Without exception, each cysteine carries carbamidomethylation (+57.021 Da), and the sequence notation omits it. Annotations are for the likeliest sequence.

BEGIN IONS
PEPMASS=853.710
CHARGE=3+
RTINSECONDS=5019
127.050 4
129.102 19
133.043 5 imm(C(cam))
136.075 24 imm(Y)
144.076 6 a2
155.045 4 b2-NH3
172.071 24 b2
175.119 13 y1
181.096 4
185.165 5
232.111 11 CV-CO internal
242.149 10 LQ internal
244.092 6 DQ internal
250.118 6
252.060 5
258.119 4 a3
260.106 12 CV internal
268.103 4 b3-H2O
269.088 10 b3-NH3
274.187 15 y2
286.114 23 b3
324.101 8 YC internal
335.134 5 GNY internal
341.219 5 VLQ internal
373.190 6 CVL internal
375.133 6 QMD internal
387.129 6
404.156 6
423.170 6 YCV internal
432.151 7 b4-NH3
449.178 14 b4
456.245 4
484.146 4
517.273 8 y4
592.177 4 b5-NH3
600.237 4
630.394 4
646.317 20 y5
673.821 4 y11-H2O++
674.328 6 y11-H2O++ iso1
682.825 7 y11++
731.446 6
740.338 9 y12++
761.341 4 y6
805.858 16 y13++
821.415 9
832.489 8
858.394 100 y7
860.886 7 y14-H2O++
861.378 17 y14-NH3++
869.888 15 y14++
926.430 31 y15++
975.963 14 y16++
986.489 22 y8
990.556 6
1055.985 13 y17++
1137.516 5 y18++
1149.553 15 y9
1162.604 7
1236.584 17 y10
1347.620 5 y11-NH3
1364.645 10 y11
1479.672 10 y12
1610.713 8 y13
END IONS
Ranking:
  NGNYCVLQMDQSYKPDENEVR - 99%
Modifications: only the fixed ones
Calculated mass: 2558.1166 Da
Intensity explained: 85%
Backbone bonds with an ion: 18 of 20
Precursor neutral mass: 2558.108 Da

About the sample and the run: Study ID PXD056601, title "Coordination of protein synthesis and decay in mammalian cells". Biological source: Mus musculus. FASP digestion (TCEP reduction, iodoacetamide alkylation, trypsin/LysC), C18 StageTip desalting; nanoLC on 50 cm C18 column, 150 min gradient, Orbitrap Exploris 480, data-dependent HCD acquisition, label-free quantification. Digested with trypsin. Instrument: Orbitrap Exploris 480, HCD.